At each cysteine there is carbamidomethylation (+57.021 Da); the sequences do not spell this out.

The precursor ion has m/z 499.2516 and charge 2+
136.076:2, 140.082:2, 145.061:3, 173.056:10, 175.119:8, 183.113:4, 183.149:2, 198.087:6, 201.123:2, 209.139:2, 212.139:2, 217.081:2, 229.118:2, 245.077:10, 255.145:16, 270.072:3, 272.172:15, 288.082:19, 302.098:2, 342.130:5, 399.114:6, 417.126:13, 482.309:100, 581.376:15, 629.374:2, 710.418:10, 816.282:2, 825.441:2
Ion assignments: 175.119 (y1) | 272.172 (y2) | 482.309 (y4) | 581.376 (y5) | 710.418 (y6) | 825.441 (y7) | 173.056 (b2) | 288.082 (b3) | 417.126 (b4) | 255.145 (y2-NH3) | 270.072 (b3-H2O) | 399.114 (b4-H2O) | 145.061 (a2) | 201.123 (int(EV-CO)) | 217.081 (int(DE-CO)) | 229.118 (int(EV)) | 245.077 (int(DE)) | 302.098 (int(GDE))
Peptide candidates:
- DGDEVPLPR - high
Modifications: none; Molecular formula: C42H68N12O16; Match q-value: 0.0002; Protein match: Metaxin-1 (Mtx1, P47802); Measured neutral mass: 996.489 Da; Residues the ladder does not order: D1-G2, P6-L7

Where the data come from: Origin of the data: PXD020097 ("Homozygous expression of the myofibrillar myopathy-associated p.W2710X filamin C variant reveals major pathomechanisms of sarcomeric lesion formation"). The analysed material came from Mus musculus. The protease used was trypsin. The peptides were measured on Q Exactive.